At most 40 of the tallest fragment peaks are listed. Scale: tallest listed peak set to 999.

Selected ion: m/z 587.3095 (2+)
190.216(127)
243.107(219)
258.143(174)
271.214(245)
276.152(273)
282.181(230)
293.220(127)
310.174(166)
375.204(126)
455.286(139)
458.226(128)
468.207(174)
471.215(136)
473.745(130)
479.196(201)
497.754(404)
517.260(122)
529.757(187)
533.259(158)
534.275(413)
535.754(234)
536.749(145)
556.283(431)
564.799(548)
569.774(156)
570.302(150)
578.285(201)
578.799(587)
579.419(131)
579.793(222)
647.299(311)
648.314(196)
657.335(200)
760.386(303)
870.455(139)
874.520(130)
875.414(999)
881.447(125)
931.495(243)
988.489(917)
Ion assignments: 243.11 internal NQ, 258.14 y2-H2O, 271.21 a2, 276.15 y2, 282.18 b2-NH3, 533.26 y4, 578.80 p-NH3^2+, 647.30 y5, 760.39 y6, 875.41 y7, 881.45 b7-NH3, 988.49 y8
Peptide call: (+57.02)-KLDLNQEEK, probability 85%
PTMs: carbamidomethylation on the N-terminus
Chemical formula: C49H84N14O19
Calculated mass: 1172.6037 Da
Precursor mass error: +0.6 ppm
Bonds covered: 6 of 8
Taxon: Homo sapiens
Observed mass: 1172.604 Da

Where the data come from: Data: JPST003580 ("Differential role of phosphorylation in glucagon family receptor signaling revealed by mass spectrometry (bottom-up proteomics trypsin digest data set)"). The sample under study is from Homo sapiens. The sample: strain: FreeStyle 293-F; material: cells; treatment: biotinylated GCGR antagonist; dose: 1 µM; time: 10 min. Enzymatic digestion was performed using trypsin.